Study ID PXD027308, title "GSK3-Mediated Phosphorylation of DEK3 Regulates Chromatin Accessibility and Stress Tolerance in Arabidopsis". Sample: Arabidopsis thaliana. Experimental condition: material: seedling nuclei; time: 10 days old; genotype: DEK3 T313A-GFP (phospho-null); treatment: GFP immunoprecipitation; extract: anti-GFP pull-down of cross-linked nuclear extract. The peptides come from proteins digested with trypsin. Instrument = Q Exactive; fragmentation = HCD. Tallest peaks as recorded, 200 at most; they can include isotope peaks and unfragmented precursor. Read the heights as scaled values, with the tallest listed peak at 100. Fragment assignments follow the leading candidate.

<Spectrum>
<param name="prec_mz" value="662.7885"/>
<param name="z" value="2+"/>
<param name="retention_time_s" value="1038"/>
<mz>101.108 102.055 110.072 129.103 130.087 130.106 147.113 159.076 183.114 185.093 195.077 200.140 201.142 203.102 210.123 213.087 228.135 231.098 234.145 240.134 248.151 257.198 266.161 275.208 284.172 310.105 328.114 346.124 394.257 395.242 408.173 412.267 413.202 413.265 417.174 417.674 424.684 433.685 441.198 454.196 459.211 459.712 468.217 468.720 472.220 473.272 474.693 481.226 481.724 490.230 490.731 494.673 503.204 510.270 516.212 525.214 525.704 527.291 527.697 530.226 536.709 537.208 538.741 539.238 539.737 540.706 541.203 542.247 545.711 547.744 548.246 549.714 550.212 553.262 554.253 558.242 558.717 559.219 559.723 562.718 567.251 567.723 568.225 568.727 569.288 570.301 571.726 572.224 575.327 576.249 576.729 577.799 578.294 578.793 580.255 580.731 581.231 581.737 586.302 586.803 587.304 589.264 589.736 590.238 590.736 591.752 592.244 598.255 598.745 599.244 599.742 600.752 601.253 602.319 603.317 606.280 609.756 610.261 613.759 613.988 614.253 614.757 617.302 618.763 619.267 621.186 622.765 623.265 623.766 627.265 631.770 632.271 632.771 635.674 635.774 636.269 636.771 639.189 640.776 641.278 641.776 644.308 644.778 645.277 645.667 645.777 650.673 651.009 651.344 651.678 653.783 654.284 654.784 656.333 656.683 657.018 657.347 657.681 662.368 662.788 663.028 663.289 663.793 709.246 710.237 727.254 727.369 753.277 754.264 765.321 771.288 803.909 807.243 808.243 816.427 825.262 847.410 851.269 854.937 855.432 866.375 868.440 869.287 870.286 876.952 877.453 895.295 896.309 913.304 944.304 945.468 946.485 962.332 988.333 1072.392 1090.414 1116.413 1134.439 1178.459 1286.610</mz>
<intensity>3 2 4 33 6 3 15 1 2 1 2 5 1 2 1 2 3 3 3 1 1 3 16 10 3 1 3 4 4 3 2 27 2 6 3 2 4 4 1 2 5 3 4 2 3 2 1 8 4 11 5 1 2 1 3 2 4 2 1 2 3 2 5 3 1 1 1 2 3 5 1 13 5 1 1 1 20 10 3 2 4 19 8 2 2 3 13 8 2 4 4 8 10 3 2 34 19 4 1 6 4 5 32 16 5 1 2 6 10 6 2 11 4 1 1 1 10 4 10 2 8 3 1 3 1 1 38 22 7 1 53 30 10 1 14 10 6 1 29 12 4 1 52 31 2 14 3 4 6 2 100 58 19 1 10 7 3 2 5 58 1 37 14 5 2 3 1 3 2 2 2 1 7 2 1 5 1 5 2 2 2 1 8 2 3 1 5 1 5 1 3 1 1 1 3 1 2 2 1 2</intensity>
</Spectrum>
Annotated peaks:
147.113 y1
275.208 y2
412.267 y3
527.291 y4
765.321 y6
866.375 y7
433.685 y7++
490.230 y8++
547.744 y9++
231.098 b2
346.124 b3
459.211 b4
727.254 b6
913.304 b8
1178.459 b10
589.736 b10++
129.103 y1-H2O
130.087 y1-NH3
257.198 y2-H2O
394.257 y3-H2O
395.242 y3-NH3
510.270 y4-NH3
424.684 y7-H2O++
481.226 y8-H2O++
538.741 y9-H2O++
589.264 y10-H2O++
213.087 b2-H2O
328.114 b3-H2O
441.198 b4-H2O
542.247 b5-H2O
895.295 b8-H2O
580.731 b10-H2O++
102.055 a1
203.102 a2
653.783 prec-H2O++
662.788 prec++
101.108 imm. K
110.072 imm. H
130.106 y1-H2O iso1
481.724 y8-H2O++ iso1
490.731 y8++ iso1
539.238 y9-H2O++ iso1
539.737 y9-H2O++ iso2
548.246 y9++ iso1
581.231 b10-H2O++ iso1
581.737 b10-H2O++ iso2
590.238 b10++ iso1
590.736 b10++ iso2
654.284 prec-H2O++ iso1
654.784 prec-H2O++ iso2
663.289 prec++ iso1
663.793 prec++ iso2
ID: ETDITEADHKK and a calcium ion in place of two protons (+37.947 Da), position not fixed by the fragments
Chance of being right: 0.90
Alternative assignments: none
Neutral mass: 1323.562 Da